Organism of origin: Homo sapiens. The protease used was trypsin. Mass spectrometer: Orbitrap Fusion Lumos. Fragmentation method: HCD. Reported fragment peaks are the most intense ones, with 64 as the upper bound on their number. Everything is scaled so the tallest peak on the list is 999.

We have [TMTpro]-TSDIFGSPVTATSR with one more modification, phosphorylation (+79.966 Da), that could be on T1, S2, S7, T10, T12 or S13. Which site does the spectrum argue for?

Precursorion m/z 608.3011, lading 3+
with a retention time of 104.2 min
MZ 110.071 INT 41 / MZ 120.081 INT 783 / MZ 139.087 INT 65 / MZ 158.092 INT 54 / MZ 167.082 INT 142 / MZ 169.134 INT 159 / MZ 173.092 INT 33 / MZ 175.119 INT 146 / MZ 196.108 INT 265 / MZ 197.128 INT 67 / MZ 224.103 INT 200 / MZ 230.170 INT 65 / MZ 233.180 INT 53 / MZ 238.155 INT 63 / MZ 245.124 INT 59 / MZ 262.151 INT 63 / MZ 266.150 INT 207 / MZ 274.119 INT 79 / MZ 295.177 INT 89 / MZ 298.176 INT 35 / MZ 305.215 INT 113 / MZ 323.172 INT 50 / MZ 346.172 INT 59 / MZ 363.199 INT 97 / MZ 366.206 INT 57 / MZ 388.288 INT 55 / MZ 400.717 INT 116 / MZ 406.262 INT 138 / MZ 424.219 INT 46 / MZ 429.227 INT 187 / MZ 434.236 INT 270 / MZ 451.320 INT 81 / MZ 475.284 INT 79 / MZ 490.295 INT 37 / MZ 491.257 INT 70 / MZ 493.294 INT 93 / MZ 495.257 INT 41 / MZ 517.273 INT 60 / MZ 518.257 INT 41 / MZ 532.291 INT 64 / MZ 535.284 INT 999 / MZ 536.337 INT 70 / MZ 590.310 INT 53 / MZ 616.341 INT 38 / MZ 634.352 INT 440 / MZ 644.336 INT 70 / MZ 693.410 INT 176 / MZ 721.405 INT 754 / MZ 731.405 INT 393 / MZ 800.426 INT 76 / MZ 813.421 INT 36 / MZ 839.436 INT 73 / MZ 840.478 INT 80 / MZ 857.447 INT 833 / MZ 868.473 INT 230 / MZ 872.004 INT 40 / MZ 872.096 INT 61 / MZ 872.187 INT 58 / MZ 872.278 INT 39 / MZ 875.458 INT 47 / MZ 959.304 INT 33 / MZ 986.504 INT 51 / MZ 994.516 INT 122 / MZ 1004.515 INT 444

Modified at S7: [TMTpro]-TSDIFGS[Phospho]PVTATSR. The fragment evidence, y5 at 535.284, y6 at 634.352 and y7 at 731.405, agrees with S7 but not with T10. Fits S7, not S2: b2 at 493.294, b4 at 721.405 and b5 at 868.473. It is S7, and not T12, that fits y5 at 535.284, y6 at 634.352 and y7 at 731.405.

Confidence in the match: 0.99
Annotation:
  120.081 F immonium
  158.092 y1-NH3
  169.134 internal PV-CO
  173.092 internal TA
  175.119 y1
  197.128 internal PV
  245.124 y2-NH3
  262.151 y2
  298.176 internal PVT
  305.215 intact tag
  346.172 y3-NH3
  363.199 y3
  366.206 y7++
  400.717 y8-H3PO4++
  406.262 b1
  429.227 y9-H3PO4++
  434.236 y4
  475.284 b2-H2O
  493.294 b2
  517.273 y5-H2O
  518.257 y5-NH3
  535.284 y5
  590.310 b3-H2O
  616.341 y6-H2O
  634.352 y6
  693.410 a4
  721.405 b4
  731.405 y7
  800.426 y8-H3PO4
  840.478 a5
  857.447 y9-H3PO4
  868.473 b5
  994.516 b7-H3PO4
  1004.515 y10-H3PO4